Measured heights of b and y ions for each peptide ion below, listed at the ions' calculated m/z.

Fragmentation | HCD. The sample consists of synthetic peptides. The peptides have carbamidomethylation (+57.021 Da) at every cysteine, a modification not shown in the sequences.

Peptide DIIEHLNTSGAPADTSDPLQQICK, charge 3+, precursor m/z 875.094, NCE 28
147.113: 10 (y1)
229.118: 4 (b2)
307.143: 31 (y2)
342.202: 2 (b3)
420.228: 15 (y3)
443.744: 29 (y7 2+)
471.245: 1 (b4)
501.258: 4 (y8 2+)
540.770: 3 (b10 2+)
544.774: 1 (y9 2+)
548.286: 18 (y4)
576.288: 4 (b11 2+)
608.304: 12 (b5)
624.815: 7 (b12 2+)
660.333: 2 (b13 2+)
676.345: 16 (y5)
721.388: 17 (b6)
736.856: 71 (y13 2+)
768.370: 8 (b15 2+)
772.375: 6 (y14 2+)
789.429: 6 (y6)
835.431: 11 (b7)
886.482: 81 (y7)
917.926: 2 (b18 2+)
936.479: 11 (b8)
1001.508: 23 (y8)
1023.511: 5 (b9)
1038.498: 2 (b20 2+)
1080.532: 19 (b10)
1088.541: 24 (y9)
1151.569: 100 (b11)
1189.588: 19 (y10)
1248.622: 3 (b12)
1304.615: 15 (y11)
1319.659: 5 (b13)
1375.652: 6 (y12)
1434.686: 3 (b14)
1472.705: 13 (y13)
1535.734: 2 (b15)
1737.793: 5 (b17)

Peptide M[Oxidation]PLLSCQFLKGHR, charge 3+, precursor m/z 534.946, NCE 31
175.119: 33 (y1)
245.095: 17 (b2)
305.693: 3 (y5 2+)
312.178: 4 (y2)
358.180: 19 (b3)
369.199: 29 (y3)
379.227: 2 (y6 2+)
443.256: 4 (y7 2+)
471.264: 5 (b4)
497.294: 29 (y4)
523.272: 36 (y8 2+)
566.788: 91 (y9 2+)
610.378: 16 (y5)
623.330: 100 (y10 2+)
646.331: 3 (b11 2+)
679.872: 44 (y11 2+)
728.398: 42 (y12 2+)
757.447: 9 (y6)
846.385: 4 (b7)
885.505: 15 (y7)
1132.568: 4 (y9)
1245.652: 2 (y10)

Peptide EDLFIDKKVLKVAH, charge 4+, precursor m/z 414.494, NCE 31
156.077: 93 (y1)
163.595: 2 (y3 2+)
227.114: 32 (y2)
227.642: 2 (y4 2+)
245.077: 5 (b2)
284.184: 6 (y5 2+)
308.211: 13 (y8 3+)
326.182: 25 (y3)
333.719: 5 (y6 2+)
346.554: 16 (y9 3+)
358.161: 3 (b3)
384.248: 50 (y10 3+)
397.766: 13 (y7 2+)
433.271: 100 (y11 3+)
454.277: 25 (y4)
461.813: 51 (y8 2+)
470.966: 12 (y12 3+)
509.308: 7 (y13 3+)
519.327: 93 (y9 2+)
567.361: 24 (y5)
575.869: 47 (y10 2+)
649.403: 32 (y11 2+)
666.430: 20 (y6)
794.525: 14 (y7)
1037.647: 1 (y9)